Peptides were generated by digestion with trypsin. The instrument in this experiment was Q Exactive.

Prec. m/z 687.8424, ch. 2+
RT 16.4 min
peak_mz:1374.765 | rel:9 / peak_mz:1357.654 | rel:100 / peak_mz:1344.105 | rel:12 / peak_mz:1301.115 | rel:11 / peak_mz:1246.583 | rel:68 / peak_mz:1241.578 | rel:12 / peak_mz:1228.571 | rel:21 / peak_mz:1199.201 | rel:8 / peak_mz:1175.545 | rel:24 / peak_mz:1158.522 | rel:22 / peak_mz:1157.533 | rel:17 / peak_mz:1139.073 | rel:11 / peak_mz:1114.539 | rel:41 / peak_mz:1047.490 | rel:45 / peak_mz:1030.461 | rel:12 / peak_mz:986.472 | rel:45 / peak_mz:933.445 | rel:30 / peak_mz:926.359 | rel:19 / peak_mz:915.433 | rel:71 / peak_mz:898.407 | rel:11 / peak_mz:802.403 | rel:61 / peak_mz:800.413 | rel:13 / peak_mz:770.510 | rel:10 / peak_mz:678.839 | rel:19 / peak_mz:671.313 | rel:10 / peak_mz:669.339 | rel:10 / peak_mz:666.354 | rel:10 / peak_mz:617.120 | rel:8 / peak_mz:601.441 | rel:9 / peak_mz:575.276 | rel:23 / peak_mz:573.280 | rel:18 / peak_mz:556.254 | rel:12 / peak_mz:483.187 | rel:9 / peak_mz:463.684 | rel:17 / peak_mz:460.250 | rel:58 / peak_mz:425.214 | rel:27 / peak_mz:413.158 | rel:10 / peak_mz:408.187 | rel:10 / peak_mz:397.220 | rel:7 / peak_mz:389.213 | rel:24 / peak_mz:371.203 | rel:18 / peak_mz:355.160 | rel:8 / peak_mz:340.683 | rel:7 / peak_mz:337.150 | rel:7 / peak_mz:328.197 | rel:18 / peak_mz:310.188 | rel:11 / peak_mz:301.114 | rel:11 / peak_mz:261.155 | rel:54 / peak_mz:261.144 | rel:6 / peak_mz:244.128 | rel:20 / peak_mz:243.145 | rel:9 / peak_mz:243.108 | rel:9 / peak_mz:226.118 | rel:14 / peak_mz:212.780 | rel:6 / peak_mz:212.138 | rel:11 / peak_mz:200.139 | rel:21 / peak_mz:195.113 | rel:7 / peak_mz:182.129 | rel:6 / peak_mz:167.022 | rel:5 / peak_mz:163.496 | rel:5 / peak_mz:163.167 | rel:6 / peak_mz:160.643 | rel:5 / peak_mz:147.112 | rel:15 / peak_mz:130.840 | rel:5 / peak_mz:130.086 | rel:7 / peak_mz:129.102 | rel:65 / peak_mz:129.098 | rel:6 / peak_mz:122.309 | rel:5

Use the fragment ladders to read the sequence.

Charge 2+ and m/z 687.8424 put the neutral mass of the precursor at 1373.670 Da.

y series, C-terminal end first, starting from the mass of water plus a proton (19.018):
y1 147.112: +128.094 = K
y2 261.155: +114.043 = N
y3 389.213: +128.058 = Q
y4 460.250: +71.037 = A
y5 575.276: +115.026 = D
y7 802.403: +227.127 = tentatively A + R, or L/I + N, or Q + V, order unknown
y8 933.445: +131.042 = M
y9 1047.490: +114.045 = N
y10 1175.545: +128.055 = Q
y11 1246.583: +71.038 = A
From the final y ion to the whole peptide (MH+): 128.09 = K

b ions read from the N-terminal end; the starting point is a proton (1.007):
b2 200.139: +199.132 = tentatively A + K, order unknown
b3 328.197: +128.058 = Q
b5 573.280: +245.083 = tentatively M + N, order unknown
b7 800.413: +227.133 = tentatively A + R, or L/I + N, or Q + V, order unknown
b8 915.433: +115.020 = D
b9 986.472: +71.039 = A
b11 1228.571: +242.099 = tentatively N + Q, order unknown
From the last b ion to the whole peptide (MH+ - H2O): 128.10 = K

Reading, N- to C-terminus: KAQNM[227.133 Da]DAQNK (unresolved stretches are given as masses).

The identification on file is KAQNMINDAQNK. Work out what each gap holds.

227.133 = IN (calculated 227.127)
Whole peptide: calculated 1373.672 Da, measured 1373.670.

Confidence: confident
Interpreted peaks: 129.10 (y1-H2O), 130.09 (y1-NH3), 147.11 (y1), 182.13 (b2-H2O), 200.14 (b2), 243.11 (internal QN), 243.15 (y2-H2O), 244.13 (y2-NH3), 261.16 (y2), 301.11 (internal NDA), 310.19 (b3-H2O), 328.20 (b3), 371.20 (y3-H2O), 389.21 (y3), 425.21 (b4-NH3), 460.25 (y4), 556.25 (b5-NH3), 573.28 (b5), 575.28 (y5), 669.34 (b6-NH3), 671.31 (y6-H2O), 678.84 (parent-H2O++), 800.41 (b7), 802.40 (y7), 898.41 (b8-NH3), 915.43 (b8), 933.45 (y8), 986.47 (b9), 1030.46 (y9-NH3), 1047.49 (y9), 1157.53 (y10-H2O), 1158.52 (y10-NH3), 1175.55 (y10), 1228.57 (b11), 1246.58 (y11)